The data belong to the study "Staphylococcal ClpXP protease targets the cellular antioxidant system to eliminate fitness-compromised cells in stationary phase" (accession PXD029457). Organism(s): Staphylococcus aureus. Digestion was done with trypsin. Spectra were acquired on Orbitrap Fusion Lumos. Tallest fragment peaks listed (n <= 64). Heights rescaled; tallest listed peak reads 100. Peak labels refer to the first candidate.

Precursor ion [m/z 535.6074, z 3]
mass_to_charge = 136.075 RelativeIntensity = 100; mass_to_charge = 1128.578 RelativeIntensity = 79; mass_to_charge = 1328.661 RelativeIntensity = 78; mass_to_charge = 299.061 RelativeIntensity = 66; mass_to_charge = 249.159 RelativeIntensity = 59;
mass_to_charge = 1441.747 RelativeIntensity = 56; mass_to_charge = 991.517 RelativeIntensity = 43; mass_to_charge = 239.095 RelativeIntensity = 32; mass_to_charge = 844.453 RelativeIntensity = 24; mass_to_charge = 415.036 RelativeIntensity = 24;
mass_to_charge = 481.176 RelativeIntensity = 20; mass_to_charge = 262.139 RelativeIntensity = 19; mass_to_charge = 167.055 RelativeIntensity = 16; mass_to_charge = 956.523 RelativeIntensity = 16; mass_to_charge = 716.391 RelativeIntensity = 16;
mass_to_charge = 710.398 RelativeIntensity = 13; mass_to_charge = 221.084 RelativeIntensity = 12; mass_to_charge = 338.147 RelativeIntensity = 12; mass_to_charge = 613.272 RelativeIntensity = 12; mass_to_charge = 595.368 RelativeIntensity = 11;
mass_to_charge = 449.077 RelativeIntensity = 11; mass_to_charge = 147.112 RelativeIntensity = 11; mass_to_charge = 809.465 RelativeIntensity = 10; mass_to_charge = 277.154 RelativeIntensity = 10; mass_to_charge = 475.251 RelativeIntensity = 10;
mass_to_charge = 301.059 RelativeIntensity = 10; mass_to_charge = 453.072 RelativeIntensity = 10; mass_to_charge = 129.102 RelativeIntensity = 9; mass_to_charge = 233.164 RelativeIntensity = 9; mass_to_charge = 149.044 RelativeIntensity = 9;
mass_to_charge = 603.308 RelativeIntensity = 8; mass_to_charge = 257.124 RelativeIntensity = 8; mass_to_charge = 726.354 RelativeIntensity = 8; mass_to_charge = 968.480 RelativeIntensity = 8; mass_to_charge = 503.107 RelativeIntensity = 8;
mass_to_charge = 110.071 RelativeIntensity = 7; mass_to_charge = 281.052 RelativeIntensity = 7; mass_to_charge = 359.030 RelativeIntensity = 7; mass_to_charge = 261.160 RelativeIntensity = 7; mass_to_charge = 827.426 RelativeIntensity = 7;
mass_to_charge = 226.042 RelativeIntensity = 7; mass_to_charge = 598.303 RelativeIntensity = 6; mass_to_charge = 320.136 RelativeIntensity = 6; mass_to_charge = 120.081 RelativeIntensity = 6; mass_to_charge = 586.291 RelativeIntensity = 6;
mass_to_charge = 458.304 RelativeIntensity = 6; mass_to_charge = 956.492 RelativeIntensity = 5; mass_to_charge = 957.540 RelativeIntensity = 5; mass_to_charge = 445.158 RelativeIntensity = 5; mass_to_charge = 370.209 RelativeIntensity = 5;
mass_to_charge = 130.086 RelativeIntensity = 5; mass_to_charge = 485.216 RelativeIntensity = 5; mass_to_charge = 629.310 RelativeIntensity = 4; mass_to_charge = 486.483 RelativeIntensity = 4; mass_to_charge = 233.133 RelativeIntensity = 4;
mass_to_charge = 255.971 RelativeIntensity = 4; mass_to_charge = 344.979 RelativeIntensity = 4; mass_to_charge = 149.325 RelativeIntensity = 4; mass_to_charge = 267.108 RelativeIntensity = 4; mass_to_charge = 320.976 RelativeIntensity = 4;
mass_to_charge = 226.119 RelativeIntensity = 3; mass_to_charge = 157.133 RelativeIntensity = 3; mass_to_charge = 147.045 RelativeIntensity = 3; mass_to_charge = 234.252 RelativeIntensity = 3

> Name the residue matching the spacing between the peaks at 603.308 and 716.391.
A residue mass of 113.084, that of leucine or isoleucine (L/I), matches the observed gap of 113.083.

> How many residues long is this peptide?
A total of 13 residues.

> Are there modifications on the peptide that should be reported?
None to report.

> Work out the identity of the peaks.
imm H (110.07) | imm F (120.08) | y1-H2O (129.10) | y1-NH3 (130.09) | imm Y (136.08) | y1 (147.11) | a2 (249.16) | y2 (262.14) | internal-EH (267.11) | b2 (277.15) | internal-AEH-H2O (320.14) | internal-AEH (338.15) | internal-QLQ (370.21) | y4 (475.25) | internal-AEHF (485.22) | y5-NH3 (586.29) | y5 (603.31) | y10++ (629.31) | y6 (716.39) | y7-NH3 (827.43) | y7 (844.45) | y8 (991.52) | y9 (1128.58) | y11 (1328.66) | y12 (1441.75)

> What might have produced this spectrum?
YLAEHFQLQNVDK
How sure: very strong, 99%

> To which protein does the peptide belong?
Phenol-soluble modulin export ABC transporter ATP-binding protein PmtC (pmtC, A0A6G4QRE8), residues 228 to 240; the same sequence is also encoded elsewhere (other genes: 2).

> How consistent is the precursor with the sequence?
The calculated m/z is 535.6071, so the error is +0.6 ppm.

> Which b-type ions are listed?
b2.

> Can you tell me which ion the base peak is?
The peak at m/z 136.075 is the ion imm Y, which here means the immonium ion of tyrosine.